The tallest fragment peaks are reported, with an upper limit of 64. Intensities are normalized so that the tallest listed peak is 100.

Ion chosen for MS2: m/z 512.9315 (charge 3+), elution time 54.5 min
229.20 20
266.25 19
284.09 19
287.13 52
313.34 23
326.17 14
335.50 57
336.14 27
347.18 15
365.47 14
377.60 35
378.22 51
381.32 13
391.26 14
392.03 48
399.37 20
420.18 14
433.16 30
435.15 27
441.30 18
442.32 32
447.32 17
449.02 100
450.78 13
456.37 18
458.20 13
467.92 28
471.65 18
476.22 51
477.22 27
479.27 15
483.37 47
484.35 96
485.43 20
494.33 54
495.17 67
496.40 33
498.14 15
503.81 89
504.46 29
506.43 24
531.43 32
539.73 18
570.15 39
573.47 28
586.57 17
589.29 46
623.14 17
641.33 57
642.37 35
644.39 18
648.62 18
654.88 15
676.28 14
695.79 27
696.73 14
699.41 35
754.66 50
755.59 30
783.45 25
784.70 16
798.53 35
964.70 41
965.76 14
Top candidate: HSPPGPPILAEM[Oxidation]FK, 0.99
Mods: oxidation on M12 | Calculated monoisotopic mass: 1535.7806 Da | Mass error: -5.2 ppm | Matched intensity: 38% | Bonds covered: 8 of 13 | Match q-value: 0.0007 | Precursor neutral mass: 1535.773 Da
Marked peaks: 449.02: b9(2+) | 484.35: b10(2+) | 641.33: y5 | 335.50: b7(2+) | 287.13: b6(2+) | 476.22: b5 | 754.66: y6 | 964.70: y8 | 570.15: y4 | 531.43: y9(2+) | 755.59: y6 isotope | 573.47: b6 | 695.79: b13(2+) | 783.45: b8 | 441.30: y3 | 965.76: y8 isotope | 391.26: a4 | 458.20: b5-H2O

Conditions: The biological source of the sample is Homo sapiens. The digesting enzyme was trypsin. MS/MS on LTQ Orbitrap Velos, fragmentation by CID. Expect fragment mass errors of up to 0.5 m/z.